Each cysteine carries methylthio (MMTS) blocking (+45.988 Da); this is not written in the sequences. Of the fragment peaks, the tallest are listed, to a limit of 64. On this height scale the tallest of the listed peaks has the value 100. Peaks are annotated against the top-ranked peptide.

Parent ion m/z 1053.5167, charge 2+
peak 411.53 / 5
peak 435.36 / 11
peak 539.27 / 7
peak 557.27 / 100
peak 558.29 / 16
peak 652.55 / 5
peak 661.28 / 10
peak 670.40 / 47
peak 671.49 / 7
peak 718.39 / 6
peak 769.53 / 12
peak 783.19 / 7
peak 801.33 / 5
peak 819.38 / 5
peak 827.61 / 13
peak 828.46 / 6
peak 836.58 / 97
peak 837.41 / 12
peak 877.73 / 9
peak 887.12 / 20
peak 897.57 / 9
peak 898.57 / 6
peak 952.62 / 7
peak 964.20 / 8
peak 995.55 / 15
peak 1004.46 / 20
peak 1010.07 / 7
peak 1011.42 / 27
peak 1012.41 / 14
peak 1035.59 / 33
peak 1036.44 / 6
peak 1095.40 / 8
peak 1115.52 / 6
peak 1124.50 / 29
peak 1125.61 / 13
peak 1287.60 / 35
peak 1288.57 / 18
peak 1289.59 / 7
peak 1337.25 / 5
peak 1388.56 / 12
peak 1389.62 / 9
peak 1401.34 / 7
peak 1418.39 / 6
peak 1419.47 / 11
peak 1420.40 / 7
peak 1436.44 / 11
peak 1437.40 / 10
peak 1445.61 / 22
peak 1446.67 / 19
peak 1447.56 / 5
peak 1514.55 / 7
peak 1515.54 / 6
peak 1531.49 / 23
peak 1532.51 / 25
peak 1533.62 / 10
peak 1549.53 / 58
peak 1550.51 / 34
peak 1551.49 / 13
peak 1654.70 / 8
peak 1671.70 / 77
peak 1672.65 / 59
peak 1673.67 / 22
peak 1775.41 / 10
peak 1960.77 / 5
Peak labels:
y5+ 557.27
y6+ +L 670.40
y7+ +V 769.53
y8+ +Q 897.57
y9+ +N 1011.42
y10+ +L 1124.50
y11+ +Y 1287.60
y12+ +T 1388.56
y13+ +G 1445.61
y15+ +PE 1671.70
y15++ 836.58
y16++ +T 887.12
y18++ +PC 1010.07
b6+ 661.28
b10+ 1095.40
b13+ +NQV 1436.44
b14+ +L 1549.53
y5-H2O+ 539.27
y15-NH3+ 1654.70
b8-H2O+ 801.33
b9-H2O+ 964.20
b13-H2O+ 1418.39
b13-NH3+ 1419.47
b14-H2O+ 1531.49
b14-NH3+ 1532.51
y5+ iso1 558.29
y6+ iso1 671.49
y8+ iso1 898.57
y9+ iso1 1012.41
y10+ iso1 1125.61
y11+ iso1 1288.57
y12+ iso1 1389.62
b13-NH3+ iso1 1420.40
b13+ iso1 1437.40
y13+ iso1 1446.67
b14-NH3+ iso1 1533.62
b14+ iso1 1550.51
y15+ iso1 1672.65
Peptide matches:
#1 SPCTPEGTYLNQVLPEALK (prob. 99%)
Error: +0.7 ppm
Explained intensity: 78%
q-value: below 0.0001
Neutral mass: 2105.019 Da

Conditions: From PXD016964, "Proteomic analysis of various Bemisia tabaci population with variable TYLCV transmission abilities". The sample comes from Bemisia tabaci. Sample details: material: whole adult insects; medium: cotton seedlings. The digest was prepared with trypsin. Instrument of acquisition: LTQ Orbitrap Velos. Expect fragment mass errors of up to 0.5 m/z.